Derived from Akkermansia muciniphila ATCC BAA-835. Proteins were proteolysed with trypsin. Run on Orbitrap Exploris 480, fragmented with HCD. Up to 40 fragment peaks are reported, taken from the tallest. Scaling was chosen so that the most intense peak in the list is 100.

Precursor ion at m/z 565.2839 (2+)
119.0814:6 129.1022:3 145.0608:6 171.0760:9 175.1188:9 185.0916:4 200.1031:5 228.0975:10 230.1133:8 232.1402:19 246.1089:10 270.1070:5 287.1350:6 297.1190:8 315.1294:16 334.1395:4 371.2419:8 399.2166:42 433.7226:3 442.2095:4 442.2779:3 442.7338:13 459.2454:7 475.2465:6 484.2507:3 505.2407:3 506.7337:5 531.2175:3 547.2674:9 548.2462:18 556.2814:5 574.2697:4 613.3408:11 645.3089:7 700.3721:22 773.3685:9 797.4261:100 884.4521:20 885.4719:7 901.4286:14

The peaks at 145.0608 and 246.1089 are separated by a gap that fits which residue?
The spacing of 101.0481 matches threonine (T), whose residue mass is 101.0477.

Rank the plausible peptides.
{"SGTSPSGNAPVR": "very strong"}

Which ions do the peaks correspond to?
ion	m/z
y1	175.1188
y3	371.2419
y4	442.2779
y6	613.3408
y7	700.3721
y8	797.4261
y8++	399.2166
y9	884.4521
y9++	442.7338
b2	145.0608
b3	246.1089
y9-H2O++	433.7226
y10-H2O++	484.2507
b3-H2O	228.0975
b4-H2O	315.1294
precursor-H2O++	556.2814
internal SP	185.0916

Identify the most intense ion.
m/z 797.4261 is labelled y8, which refers to the last 8 residues (PSGNAPVR), charge 1+.

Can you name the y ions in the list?
y1, y3, y4, y6, y7, y8 and y9.

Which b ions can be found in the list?
b2 and b3.